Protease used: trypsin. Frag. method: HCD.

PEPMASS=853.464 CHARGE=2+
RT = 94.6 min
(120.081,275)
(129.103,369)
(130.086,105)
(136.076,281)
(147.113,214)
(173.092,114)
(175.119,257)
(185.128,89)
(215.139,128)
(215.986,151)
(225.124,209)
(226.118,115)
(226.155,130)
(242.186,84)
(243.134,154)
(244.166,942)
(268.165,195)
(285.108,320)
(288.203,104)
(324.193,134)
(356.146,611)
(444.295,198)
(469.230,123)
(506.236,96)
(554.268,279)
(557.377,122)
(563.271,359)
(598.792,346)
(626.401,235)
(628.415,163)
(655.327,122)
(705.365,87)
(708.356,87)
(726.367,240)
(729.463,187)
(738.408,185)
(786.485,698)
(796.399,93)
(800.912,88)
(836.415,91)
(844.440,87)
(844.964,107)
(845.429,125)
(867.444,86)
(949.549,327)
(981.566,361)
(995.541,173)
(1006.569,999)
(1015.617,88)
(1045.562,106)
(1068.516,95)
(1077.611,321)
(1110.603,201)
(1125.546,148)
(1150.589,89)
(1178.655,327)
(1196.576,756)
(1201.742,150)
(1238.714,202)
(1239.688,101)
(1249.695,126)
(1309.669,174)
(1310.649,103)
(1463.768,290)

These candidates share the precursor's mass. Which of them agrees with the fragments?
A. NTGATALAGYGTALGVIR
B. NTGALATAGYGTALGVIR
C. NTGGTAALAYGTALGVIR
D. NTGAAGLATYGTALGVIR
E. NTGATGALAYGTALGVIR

Answer: B, NTGALATAGYGTALGVIR. Matched b and y ions per candidate: 10 for A, 12 for B, 8 for C, 8 for D and 8 for E.

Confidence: confident
Matched peaks:
y1+ 175.119
y2+ 288.203
y4+ 444.295
y5+ 557.377
y6+ 628.415
y7+ 729.463
y8+ 786.485
y9+ 949.549
y10+ 1006.569
y11+ 1077.611
y12+ 1178.655
y13+ 1249.695
imm. Y 136.076